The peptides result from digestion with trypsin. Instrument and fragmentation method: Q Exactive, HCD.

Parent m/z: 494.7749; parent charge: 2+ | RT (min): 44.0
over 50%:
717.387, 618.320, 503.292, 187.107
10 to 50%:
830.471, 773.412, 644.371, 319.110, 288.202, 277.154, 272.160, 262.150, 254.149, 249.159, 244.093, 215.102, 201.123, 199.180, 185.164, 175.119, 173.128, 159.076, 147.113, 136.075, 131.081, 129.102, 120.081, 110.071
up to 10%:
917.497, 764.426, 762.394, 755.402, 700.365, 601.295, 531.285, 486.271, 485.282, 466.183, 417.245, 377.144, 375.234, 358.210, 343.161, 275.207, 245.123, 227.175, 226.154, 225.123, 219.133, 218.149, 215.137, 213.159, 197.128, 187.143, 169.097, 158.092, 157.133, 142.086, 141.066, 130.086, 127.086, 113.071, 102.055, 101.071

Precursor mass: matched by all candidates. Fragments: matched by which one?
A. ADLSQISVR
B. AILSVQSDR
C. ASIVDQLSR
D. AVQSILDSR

C
Number of matched b and y ions: 2 for A, 2 for B, 10 for C and 3 for D.

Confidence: high, 99%
What each peak is: 101.071 (Q immonium), 131.081 (a(2)), 141.066 (b(2)-H2O), 158.092 (y(1)-NH3), 159.076 (b(2)), 173.128 (int. SI-CO), 175.119 (y(1)), 185.164 (int. IV-CO), 187.107 (int. VD-CO), 201.123 (int. SI), 213.159 (int. IV), 215.102 (int. VD), 244.093 (int. DQ), 245.123 (y(2)-NH3), 254.149 (b(3)-H2O), 262.150 (y(2)), 272.160 (b(3)), 343.161 (int. VDQ), 358.210 (y(3)-NH3), 375.234 (y(3)), 485.282 (y(4)-H2O), 503.292 (y(4)), 601.295 (y(5)-NH3), 618.320 (y(5)), 700.365 (y(6)-NH3), 717.387 (y(6)), 830.471 (y(7)), 917.497 (y(8))